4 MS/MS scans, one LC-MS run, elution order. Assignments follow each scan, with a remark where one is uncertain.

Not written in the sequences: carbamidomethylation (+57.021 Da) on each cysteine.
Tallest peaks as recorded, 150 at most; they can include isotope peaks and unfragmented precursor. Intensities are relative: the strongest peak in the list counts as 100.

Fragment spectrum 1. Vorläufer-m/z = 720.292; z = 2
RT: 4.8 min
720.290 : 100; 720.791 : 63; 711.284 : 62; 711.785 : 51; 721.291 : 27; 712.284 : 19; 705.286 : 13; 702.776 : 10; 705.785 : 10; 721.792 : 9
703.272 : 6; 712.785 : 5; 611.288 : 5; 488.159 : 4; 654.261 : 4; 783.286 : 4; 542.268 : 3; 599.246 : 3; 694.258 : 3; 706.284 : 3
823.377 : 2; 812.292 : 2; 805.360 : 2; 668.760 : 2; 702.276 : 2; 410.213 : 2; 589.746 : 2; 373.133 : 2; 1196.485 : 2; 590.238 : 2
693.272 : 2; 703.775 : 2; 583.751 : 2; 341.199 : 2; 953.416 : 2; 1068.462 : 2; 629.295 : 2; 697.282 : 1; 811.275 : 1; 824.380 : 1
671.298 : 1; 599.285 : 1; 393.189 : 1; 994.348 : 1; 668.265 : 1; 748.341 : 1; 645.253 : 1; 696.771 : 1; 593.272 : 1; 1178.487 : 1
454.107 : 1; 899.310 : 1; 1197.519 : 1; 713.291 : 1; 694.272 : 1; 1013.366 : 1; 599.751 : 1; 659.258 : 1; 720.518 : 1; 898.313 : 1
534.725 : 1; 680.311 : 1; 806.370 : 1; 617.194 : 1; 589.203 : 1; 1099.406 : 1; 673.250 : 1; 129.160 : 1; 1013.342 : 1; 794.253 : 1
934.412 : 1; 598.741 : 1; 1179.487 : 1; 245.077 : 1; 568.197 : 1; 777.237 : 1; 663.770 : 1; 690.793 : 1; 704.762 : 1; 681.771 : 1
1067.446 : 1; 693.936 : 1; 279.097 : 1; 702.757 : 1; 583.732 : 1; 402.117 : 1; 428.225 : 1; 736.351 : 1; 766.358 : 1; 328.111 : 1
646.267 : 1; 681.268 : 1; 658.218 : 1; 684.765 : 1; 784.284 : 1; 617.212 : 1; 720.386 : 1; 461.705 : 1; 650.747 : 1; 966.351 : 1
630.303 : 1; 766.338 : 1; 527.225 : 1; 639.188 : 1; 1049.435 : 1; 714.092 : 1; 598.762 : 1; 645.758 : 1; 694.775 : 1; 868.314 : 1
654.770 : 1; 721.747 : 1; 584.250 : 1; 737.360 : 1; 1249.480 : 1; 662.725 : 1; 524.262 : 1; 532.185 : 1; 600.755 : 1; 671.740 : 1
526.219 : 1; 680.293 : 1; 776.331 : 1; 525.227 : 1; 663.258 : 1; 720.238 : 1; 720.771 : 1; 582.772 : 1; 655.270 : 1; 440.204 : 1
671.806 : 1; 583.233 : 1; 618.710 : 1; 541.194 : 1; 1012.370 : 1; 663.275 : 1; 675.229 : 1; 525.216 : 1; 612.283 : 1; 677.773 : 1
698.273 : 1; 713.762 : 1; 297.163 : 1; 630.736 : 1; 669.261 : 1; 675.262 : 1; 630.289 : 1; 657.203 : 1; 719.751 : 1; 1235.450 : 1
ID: NEEDEGHSNSS(-18.01)PR - 70%; else NEEDEGHSNS(-18.01)SPR - 15%
Localization is not certain.
Organism: Homo sapiens
Identified fragments (first sequence): 245.077 -> int ED, 341.199 -> y3, 373.133 -> b3, 410.213 -> y4-H2O, 428.225 -> y4, 488.159 -> b4, 524.262 -> y5-H2O, 525.216 -> y10-H2O++, 541.194 -> b10-H2O++, 542.268 -> y5, 589.203 -> a5, 589.746 -> y11-H2O++, 590.238 -> y11-NH3++, 598.741 -> y11++, 611.288 -> y6-H2O, 612.283 -> y6-NH3, 617.212 -> b5, 629.295 -> y6, 630.303 -> y6 isotope, 654.261 -> y12-H2O++, 657.203 -> b6-NH3, 663.275 -> y12++, 663.770 -> y12++ isotope, 711.284 -> parent-H2O++, 711.785 -> parent-H2O++ isotope, 712.284 -> parent-H2O++ 2nd isotope, 712.785 -> parent-H2O++ 3rd isotope, 720.290 -> parent++, 748.341 -> y7-H2O, 766.358 -> y7, 783.286 -> a7, 784.284 -> a7 isotope, 794.253 -> b7-NH3, 805.360 -> y8-H2O, 806.370 -> y8-H2O isotope, 811.275 -> b7, 823.377 -> y8, 824.380 -> y8 isotope, 898.313 -> b8, 899.310 -> b8 isotope, 934.412 -> y9-H2O, 994.348 -> b9-H2O, 1012.370 -> b9, 1049.435 -> y10-H2O, 1067.446 -> y10, 1099.406 -> b10, 1178.487 -> y11-H2O, 1179.487 -> y11-H2O isotope, 1196.485 -> y11

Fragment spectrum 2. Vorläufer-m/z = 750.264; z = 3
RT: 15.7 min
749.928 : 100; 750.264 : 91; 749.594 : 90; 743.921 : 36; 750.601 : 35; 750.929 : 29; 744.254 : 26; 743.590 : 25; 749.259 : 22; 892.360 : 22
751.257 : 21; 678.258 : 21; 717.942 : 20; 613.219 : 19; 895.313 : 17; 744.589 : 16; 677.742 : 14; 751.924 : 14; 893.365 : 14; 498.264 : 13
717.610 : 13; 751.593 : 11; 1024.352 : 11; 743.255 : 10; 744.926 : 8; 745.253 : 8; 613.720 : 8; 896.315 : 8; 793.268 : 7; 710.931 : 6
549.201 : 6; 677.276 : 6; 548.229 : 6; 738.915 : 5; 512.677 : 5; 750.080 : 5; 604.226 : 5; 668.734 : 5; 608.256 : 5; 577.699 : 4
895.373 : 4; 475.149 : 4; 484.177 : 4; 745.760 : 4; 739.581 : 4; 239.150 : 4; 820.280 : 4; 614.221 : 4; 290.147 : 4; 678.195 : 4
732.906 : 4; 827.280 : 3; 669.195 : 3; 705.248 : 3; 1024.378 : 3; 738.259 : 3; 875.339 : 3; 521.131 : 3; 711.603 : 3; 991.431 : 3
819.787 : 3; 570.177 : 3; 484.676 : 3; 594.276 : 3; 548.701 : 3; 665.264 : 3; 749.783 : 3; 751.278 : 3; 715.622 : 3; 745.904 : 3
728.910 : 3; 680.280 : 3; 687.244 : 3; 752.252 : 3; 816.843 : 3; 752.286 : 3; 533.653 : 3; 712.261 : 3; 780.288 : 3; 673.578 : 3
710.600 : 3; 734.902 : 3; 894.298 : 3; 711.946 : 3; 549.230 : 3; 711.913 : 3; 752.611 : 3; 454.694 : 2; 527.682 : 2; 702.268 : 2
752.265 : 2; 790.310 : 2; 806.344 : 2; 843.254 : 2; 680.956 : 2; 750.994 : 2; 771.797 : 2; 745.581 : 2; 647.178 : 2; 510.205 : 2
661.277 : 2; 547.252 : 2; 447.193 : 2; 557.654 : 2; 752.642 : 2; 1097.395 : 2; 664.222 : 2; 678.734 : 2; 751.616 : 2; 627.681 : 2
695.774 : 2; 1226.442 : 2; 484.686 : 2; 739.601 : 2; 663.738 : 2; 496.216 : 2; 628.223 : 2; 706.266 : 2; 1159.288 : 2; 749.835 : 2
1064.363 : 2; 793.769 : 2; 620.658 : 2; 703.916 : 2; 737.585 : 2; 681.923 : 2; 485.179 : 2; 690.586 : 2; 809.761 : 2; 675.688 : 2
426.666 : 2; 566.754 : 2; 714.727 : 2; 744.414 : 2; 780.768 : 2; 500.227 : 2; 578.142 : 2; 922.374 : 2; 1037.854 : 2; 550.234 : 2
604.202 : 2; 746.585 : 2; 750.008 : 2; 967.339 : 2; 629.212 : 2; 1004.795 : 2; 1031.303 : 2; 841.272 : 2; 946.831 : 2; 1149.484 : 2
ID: FHHADEDDEEEDDS(+79.97)PPER - 99%
Explained intensity: 32%
Organism: Homo sapiens
Identified fragments: 426.666 -> b7++, 484.177 -> b8++, 484.676 -> b8++ isotope, 485.179 -> b8++ 2nd isotope, 498.264 -> y4, 512.677 -> y8++, 548.701 -> b9++, 604.226 -> b10-H2O++, 608.256 -> b5, 613.219 -> b10++, 613.720 -> b10++ isotope, 614.221 -> b10++ 2nd isotope, 665.264 -> y5, 668.734 -> b11-H2O++, 677.742 -> b11++, 717.610 -> parent-H3PO4+++, 717.942 -> parent-H3PO4+++ isotope, 750.264 -> parent+++, 750.601 -> parent+++ isotope, 750.929 -> parent+++ 2nd isotope, 751.257 -> parent+++ 3rd isotope, 780.288 -> y6, 827.280 -> b14-H3PO4++, 895.313 -> y7, 896.315 -> y7 isotope, 967.339 -> b8, 1024.352 -> y8, 1037.854 -> b17++

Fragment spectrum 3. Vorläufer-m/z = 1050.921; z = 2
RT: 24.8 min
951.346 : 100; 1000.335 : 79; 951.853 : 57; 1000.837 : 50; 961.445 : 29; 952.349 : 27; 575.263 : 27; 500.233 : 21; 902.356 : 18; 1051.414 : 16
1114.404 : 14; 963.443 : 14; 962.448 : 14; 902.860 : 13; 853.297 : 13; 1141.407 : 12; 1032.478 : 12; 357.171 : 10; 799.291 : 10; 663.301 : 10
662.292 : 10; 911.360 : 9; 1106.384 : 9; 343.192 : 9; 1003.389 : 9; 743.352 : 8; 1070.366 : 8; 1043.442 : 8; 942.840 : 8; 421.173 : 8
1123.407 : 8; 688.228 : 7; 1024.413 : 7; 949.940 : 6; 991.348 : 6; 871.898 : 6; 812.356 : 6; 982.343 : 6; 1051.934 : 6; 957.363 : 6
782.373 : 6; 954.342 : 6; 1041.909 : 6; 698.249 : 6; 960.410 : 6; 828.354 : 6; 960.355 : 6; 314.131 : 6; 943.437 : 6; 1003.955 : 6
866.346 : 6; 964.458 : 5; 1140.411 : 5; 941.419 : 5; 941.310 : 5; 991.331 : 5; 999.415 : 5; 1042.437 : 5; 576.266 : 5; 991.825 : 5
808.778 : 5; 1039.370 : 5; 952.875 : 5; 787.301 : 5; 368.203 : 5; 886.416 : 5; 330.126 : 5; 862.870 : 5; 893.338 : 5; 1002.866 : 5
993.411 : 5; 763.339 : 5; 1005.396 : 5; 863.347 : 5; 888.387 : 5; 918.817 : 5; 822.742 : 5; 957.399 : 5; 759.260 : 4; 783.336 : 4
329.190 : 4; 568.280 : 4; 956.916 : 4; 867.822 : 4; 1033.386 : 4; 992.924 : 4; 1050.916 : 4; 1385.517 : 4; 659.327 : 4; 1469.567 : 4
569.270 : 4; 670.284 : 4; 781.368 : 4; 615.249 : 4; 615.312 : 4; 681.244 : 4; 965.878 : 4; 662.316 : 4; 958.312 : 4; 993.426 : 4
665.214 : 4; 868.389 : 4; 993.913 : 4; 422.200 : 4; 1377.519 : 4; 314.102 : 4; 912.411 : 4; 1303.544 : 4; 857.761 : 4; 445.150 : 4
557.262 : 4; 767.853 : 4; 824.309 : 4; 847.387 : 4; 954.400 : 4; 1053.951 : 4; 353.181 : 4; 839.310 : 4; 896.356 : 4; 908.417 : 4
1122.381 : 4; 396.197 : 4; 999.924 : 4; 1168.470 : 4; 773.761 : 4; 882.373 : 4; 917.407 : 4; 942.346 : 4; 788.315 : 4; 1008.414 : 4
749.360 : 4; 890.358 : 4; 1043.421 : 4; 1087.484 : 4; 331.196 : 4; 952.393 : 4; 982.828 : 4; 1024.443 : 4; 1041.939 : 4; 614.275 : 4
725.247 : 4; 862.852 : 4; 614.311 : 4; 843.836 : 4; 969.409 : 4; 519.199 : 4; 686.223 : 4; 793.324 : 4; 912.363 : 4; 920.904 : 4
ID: EDKS(+79.97)PSEESAPTTSPESVSG - 65%; else EDKSPS(+79.97)EESAPTTSPESVSG - 20%
Localization is not certain.
Organism: Homo sapiens
Identified fragments (first sequence): 557.262 -> y6-H2O, 575.263 -> y6, 576.266 -> y6 isotope, 662.292 -> y7, 763.339 -> y8, 853.297 -> b7, 867.822 -> b16-H2O++, 911.360 -> b17-H2O++, 920.904 -> b18-H3PO4++, 943.437 -> y10-H2O, 954.342 -> a8, 961.445 -> y10, 962.448 -> y10 isotope, 963.443 -> y10 2nd isotope, 982.343 -> b8, 1032.478 -> y11, 1041.909 -> parent-H2O++, 1042.437 -> b10-H3PO4, 1122.381 -> b10-H2O, 1140.411 -> b10

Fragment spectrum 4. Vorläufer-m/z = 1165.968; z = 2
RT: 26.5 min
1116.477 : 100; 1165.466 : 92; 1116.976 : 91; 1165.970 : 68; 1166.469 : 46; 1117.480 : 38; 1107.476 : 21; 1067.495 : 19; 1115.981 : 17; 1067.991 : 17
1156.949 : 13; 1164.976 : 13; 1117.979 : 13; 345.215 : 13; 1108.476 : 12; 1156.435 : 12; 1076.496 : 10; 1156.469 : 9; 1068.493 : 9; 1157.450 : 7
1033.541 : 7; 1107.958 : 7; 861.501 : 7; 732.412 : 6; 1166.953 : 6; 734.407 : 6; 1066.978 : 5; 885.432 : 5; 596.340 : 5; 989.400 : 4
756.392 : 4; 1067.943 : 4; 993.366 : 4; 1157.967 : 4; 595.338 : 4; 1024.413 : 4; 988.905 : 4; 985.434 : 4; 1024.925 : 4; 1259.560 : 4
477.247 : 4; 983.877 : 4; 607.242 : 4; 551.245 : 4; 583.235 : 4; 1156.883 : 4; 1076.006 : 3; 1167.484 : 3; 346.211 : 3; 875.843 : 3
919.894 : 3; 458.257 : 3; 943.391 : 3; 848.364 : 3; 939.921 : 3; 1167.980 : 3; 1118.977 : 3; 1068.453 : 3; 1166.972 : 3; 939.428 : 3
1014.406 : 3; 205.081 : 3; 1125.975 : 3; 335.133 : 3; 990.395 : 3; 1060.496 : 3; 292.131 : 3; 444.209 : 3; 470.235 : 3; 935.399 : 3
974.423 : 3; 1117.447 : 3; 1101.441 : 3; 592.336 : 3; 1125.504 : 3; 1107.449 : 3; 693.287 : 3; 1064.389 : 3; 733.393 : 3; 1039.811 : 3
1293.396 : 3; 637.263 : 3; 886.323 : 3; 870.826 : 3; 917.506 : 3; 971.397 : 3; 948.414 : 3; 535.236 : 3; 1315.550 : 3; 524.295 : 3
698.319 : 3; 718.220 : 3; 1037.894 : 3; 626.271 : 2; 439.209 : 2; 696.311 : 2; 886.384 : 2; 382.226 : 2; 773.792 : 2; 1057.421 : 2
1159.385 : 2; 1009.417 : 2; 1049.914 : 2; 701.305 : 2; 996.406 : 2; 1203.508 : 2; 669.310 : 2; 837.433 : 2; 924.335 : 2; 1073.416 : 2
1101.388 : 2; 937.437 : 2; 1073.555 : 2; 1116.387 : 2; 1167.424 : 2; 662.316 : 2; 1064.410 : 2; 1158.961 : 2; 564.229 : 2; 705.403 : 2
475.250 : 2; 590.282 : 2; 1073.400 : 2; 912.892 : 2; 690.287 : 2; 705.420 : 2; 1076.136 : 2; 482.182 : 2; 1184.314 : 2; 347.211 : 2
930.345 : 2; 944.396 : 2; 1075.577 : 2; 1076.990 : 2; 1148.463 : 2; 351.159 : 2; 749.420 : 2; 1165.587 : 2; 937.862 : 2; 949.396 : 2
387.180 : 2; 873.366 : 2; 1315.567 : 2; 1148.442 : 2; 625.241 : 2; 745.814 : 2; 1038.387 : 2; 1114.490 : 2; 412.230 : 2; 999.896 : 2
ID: no reliable match

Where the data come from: Species of origin: Homo sapiens. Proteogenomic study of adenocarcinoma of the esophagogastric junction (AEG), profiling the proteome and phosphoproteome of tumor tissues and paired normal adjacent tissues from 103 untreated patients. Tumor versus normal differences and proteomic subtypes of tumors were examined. Peptides were generated by digestion with trypsin. Spectra were acquired on autoflex.